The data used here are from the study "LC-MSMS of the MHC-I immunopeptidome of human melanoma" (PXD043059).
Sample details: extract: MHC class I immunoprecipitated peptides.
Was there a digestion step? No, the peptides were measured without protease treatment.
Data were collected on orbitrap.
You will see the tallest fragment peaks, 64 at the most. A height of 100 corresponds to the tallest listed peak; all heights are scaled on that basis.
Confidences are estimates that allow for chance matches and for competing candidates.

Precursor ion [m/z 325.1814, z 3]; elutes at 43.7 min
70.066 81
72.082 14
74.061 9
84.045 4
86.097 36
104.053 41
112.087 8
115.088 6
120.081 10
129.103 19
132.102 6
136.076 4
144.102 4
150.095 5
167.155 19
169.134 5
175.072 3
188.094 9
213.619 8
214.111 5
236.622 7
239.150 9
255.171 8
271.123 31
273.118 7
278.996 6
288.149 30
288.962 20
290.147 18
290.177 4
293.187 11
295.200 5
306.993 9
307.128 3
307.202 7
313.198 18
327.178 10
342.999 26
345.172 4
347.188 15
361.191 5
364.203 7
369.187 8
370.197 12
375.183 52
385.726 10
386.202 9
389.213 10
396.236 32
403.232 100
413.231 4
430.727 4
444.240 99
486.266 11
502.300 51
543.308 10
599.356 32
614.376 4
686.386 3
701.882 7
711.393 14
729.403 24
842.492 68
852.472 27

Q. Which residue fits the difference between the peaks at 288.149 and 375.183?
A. Observed 87.034, residue mass 87.032, matched to serine (S).

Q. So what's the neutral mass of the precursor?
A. Subtract 1.00728 from the m/z and multiply the result by 3: 972.522 Da.

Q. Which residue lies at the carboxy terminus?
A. Leucine or isoleucine, L/I.

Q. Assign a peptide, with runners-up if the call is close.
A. MRSPVRDL
Certainty: 99%

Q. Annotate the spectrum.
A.
  70.066 immonium P
  72.082 immonium V
  86.097 immonium L/I
  104.053 immonium M
  112.087 immonium R-NH3
  132.102 y1
  188.094 b3^2
  236.622 b4^2
  271.123 b2-NH3
  288.149 b2
  347.188 a3
  364.203 b6^2
  375.183 b3
  386.202 y3-NH3
  403.232 y3
  413.231 y7-NH3^2
  502.300 y4
  599.356 y5
  686.386 y6
  842.492 y7

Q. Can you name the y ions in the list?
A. y1, y3, y4, y5, y6 and y7.

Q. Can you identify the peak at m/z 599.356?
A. The ion y5 gives the peak at m/z 599.356; it corresponds to the last 5 residues (PVRDL), charge 1+.

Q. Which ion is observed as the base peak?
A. m/z 403.232 is assigned as y3, that is, the last 3 residues (RDL), charge 1+.

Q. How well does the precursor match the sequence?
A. Calc. m/z 325.1798, error +5.0 ppm.